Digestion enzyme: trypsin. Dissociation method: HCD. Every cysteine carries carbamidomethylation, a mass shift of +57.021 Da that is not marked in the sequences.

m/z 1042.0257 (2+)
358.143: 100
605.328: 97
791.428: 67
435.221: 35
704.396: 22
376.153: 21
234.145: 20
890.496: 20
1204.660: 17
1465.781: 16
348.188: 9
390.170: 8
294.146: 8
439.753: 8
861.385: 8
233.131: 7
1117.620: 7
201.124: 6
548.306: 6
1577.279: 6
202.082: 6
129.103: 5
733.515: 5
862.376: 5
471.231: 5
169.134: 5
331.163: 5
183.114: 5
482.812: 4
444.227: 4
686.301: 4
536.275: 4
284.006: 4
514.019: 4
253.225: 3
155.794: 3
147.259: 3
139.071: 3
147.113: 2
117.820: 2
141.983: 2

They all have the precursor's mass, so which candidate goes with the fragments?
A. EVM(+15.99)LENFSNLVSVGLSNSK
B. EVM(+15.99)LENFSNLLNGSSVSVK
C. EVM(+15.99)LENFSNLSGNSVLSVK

Final answer: A, EVM(+15.99)LENFSNLVSVGLSNSK. b and y ions matched in the spectrum: 13 for A, 6 for B and 6 for C.

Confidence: 99%
Identified fragments:
y1-H2O 129.103
y1 147.113
a2 201.124
SN internal 202.082
y2 234.145
y3-NH3 331.163
y3 348.188
b3-H2O 358.143
b3 376.153
M(+15.99)LE internal 390.170
y4 435.221
b4-H2O 471.231
y5 548.306
y6 605.328
y7 704.396
y8 791.428
b7-H2O 861.385
b7-NH3 862.376
y9 890.496
y11 1117.620
y12 1204.660
y14 1465.781